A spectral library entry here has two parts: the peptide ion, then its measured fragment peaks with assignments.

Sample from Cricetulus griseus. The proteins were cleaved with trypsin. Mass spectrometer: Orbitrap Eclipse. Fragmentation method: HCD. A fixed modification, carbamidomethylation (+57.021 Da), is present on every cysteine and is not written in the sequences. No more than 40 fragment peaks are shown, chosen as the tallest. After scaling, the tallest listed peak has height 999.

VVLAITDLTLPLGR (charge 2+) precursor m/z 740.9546
167.055:178
171.148:414 (a2)
175.119:337 (y1)
183.148:206 (int LP-CO)
185.128:225 (int LA)
199.143:610 (b2)
199.181:355
201.123:396
211.145:236 (int LP)
221.085:193
242.151:413
281.052:337
299.061:663
312.229:440 (b3)
341.019:212
355.072:185
359.029:374
383.264:502 (b4)
415.036:313
442.276:527 (y4)
529.254:286
555.361:195 (y5)
656.408:373 (y6)
689.285:201
769.490:293 (y7)
784.447:192
785.453:306
874.424:367
884.520:361 (y8)
956.542:394
985.574:999 (y9)
987.541:176
988.428:316
1098.649:585 (y10)
1126.674:190
1169.700:430
1170.688:394
1236.561:290
1282.775:362 (y12)
1283.762:184
Est. probability: 0.99